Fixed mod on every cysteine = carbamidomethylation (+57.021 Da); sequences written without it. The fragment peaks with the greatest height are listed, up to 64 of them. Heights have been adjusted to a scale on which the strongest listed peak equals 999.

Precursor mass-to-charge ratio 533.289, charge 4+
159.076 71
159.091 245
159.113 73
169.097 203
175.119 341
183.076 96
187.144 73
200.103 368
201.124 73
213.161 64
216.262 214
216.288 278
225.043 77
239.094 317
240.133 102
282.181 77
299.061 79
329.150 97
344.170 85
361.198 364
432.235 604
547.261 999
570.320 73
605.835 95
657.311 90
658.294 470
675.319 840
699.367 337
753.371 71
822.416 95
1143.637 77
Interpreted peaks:
547.261: y4
675.319: y5
432.235: y3
658.294: y5-NH3
200.103: b2
361.198: y2
175.119: y1
699.367: b6
159.091: imm W
169.097: internal-PA
183.076: b2-NH3
657.311: y5-H2O
344.170: y2-NH3
282.181: internal-PAL
201.124: internal-LS
570.320: b5
Rank 1: AQEKIEKPALSFLQDAWR
ID confidence: 99%
Modifications: none
Calculated mass: 2129.1269 Da
Explained intensity: 75%
Bond coverage: 8 of 17
Organism: Streptococcus mutans
Observed mass: 2129.127 Da

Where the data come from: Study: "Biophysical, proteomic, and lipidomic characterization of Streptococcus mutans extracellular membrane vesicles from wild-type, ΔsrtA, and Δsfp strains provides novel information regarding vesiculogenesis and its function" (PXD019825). The biological source of the sample is Streptococcus mutans serotype C. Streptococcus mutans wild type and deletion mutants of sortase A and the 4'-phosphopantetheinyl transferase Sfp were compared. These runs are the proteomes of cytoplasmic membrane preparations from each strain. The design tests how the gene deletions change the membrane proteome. Conditions of this sample: material: cytoplasmic membrane; medium: Terleckyj defined medium; genotype: srtA deletion. For digestion, trypsin was used. Instrument used: Q Exactive HF.